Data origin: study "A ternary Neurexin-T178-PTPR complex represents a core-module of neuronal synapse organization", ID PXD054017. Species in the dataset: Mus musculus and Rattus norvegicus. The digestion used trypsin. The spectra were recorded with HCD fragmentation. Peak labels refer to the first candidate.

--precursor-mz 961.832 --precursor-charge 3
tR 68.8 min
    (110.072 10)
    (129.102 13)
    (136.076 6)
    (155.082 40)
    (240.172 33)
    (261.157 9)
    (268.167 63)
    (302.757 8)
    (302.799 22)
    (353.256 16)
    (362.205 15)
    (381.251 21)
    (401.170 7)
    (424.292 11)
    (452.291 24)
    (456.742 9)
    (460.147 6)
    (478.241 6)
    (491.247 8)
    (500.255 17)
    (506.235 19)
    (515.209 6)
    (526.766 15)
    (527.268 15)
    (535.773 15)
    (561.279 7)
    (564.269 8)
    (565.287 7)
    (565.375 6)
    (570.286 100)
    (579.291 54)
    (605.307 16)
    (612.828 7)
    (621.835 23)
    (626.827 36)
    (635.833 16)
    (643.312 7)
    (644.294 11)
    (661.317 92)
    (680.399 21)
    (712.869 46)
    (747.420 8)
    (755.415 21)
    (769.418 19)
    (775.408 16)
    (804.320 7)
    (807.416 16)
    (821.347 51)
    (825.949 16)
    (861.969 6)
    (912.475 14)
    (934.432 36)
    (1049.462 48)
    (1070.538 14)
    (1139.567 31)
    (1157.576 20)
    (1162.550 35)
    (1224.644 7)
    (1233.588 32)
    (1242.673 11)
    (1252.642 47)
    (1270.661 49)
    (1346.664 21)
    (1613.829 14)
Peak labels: 110.07 H immonium, 129.10 y1-18, 155.08 int(PG), 261.16 y2, 268.17 int(IPG), 362.21 y3, 381.25 int(IPGI), 401.17 int(PSDT), 452.29 int(PGILA), 456.74 b9^2, 478.24 a5, 491.25 b10-18^2, 500.26 b10^2, 506.24 b5, 515.21 int(PSDTN), 526.77 b11-18^2, 527.27 b11-17^2, 535.77 b11^2, 564.27 y5, 565.38 int(PGILAL), 570.29 b12-18^2, 579.29 b12^2, 605.31 b6, 626.83 b13-18^2, 635.83 b13^2, 643.31 y6-18, 644.29 y6-17, 661.32 y6, 712.87 b15^2, 747.42 a8, 769.42 b16^2, 775.41 b8, 804.32 y7-17, 807.42 y15^2, 821.35 y7, 825.95 b17^2, 912.48 b9, 934.43 y8, 1049.46 y9, 1070.54 b11, 1139.57 b12-18, 1157.58 b12, 1162.55 y10, 1233.59 y11, 1252.64 b13-18, 1270.66 b13, 1346.66 y12, 1613.83 y15
ID: [-17.0265]-QVASHVGLHSASIPGILALDLC[+57.0215]PSDTNK 0.99
Elemental formula: C125H203N35O41S; Monoisotopic mass: 2882.4596 Da; Explained intensity: 85%; Bonds covered: 19 of 27; Neutral mass: 2882.474 Da